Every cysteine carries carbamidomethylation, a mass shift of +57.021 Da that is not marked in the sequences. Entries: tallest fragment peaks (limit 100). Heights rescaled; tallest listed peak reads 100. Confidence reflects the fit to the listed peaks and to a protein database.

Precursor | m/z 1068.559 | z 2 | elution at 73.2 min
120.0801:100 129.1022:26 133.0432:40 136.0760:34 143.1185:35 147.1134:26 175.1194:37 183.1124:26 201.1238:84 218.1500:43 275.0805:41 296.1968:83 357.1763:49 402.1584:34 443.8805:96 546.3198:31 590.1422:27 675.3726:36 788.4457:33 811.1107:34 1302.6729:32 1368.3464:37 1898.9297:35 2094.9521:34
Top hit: LSLFCNVSQDAIIENLTAK - 0.90
Modified residues: only the fixed ones | Elemental formula: C93H154N24O31S | Calculated mass: 2135.0933 Da | Matched intensity: 62% | Precursor neutral mass: 2135.103 Da | Order not fixed by the main ion series: L1-S2, L3-V7, S8-I12, N15-T17
Interpreted peaks: 120.0801 immonium F; 129.1022 y1-H2O; 133.0432 immonium C(cam); 147.1134 y1; 183.1124 b2-H2O; 201.1238 b2; 218.1500 y2; 275.0805 internal CN; 296.1968 b3-H2O; 357.1763 internal IEN; 546.3198 y5; 675.3726 y6; 788.4457 y7; 1302.6729 y12

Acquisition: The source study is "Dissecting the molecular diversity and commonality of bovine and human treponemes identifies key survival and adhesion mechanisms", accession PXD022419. Digestion of the proteins employed trypsin. For these measurements the instrument was Q Exactive.